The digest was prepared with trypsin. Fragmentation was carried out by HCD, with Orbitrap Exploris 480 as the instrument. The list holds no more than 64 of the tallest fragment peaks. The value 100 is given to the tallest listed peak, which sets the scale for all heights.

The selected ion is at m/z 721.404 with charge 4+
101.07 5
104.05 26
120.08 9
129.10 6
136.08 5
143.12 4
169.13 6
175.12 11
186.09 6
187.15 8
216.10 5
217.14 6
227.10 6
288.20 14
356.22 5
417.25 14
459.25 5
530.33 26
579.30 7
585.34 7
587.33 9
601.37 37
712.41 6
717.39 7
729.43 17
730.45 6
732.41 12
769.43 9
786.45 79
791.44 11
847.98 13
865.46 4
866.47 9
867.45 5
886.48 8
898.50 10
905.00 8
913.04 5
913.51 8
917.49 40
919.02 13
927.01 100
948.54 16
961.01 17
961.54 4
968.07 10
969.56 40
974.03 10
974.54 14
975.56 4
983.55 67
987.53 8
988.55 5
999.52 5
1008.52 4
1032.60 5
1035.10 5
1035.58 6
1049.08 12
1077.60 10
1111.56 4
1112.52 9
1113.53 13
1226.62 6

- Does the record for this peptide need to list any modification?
  No modification to report.

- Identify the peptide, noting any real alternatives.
  TVRVEFPGTPMRPLLTGIMGQALELR, 99%

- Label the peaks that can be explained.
  927.01 (b17++), 786.45 (y7), 983.55 (b18++), 917.49 (y8), 601.37 (y5), 530.33 (y4), 104.05 (M immonium), 729.43 (y6), 948.54 (y17++), 288.20 (y2), 417.25 (y3), 847.98 (b15++), 732.41 (b6), 1049.08 (b19++), 175.12 (y1), 791.44 (b14++), 898.50 (b16++), 1077.60 (b20++), 769.43 (y7-NH3), 120.08 (F immonium), 987.53 (b9), 886.48 (b8), 585.34 (b5), 712.41 (y6-NH3), 186.09 (int GQ), 356.22 (y6-H2O++), 459.25 (y8++), 101.07 (Q immonium), 961.54 (precursor+++)

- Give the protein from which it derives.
  Anaerobic glycerol-3-phosphate dehydrogenase, B subunit, putative (DVU_1939, Q72AQ3, Nitratidesulfovibrio vulgaris), residues 177 to 202.

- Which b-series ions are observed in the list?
  b5, b6, b8, b9, b14, b15, b16, b17, b18, b19 and b20.